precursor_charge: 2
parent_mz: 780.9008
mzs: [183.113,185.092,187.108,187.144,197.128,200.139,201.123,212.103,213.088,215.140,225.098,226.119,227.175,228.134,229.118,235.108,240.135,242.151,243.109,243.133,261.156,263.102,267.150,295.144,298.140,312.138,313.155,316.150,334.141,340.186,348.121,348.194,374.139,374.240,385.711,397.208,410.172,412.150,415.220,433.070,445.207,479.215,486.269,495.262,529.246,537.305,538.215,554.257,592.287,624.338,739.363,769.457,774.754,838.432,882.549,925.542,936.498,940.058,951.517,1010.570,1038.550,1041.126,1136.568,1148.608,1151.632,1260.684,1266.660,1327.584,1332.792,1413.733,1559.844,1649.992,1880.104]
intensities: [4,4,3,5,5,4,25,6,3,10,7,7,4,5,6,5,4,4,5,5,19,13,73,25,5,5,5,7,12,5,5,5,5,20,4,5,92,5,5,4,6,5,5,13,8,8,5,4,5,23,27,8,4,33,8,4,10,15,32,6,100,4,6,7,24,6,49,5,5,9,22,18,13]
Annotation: [(261.156, "y2"), (374.240, "y3"), (537.305, "y4"), (624.338, "y5"), (739.363, "y6"), (838.432, "y7"), (951.517, "y8"), (1038.550, "y9"), (1151.632, "y10"), (1266.660, "y11"), (1413.733, "y12"), (295.144, "b2"), (410.172, "b3"), (267.150, "a2"), (183.113, "int(IS-H2O)"), (200.139, "int(LN-CO)"), (201.123, "int(IS)"), (228.134, "int(LN)"), (229.118, "int(DI)"), (235.108, "int(FD-CO)"), (263.102, "int(FD)"), (298.140, "int(DIS-H2O)"), (316.150, "int(DIS)"), (415.220, "int(SLVD)"), (479.215, "int(DSYL)")]
Putative peptide: FFDISLVDSYLNK, 0.99
PTMs: none | Molecular formula: C74H109N15O22 | Explained intensity: 66% | Backbone bonds with an ion: 11 of 12 | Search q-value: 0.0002 | Protein: Small ribosomal subunit protein mS26 (PET123, P17558) | Taxon: Saccharomyces cerevisiae | Precursor neutral mass: 1559.787 Da | Order not shown by the fragments: N12-K13

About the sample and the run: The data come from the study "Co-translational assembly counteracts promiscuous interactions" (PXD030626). Sample from Saccharomyces cerevisiae. Experimental condition: material: affinity pull-down eluate. Protease: trypsin. Instrument used: Orbitrap Fusion Lumos. Multiply charged fragments may be listed at their singly charged m/z, since the data were charge-deconvoluted.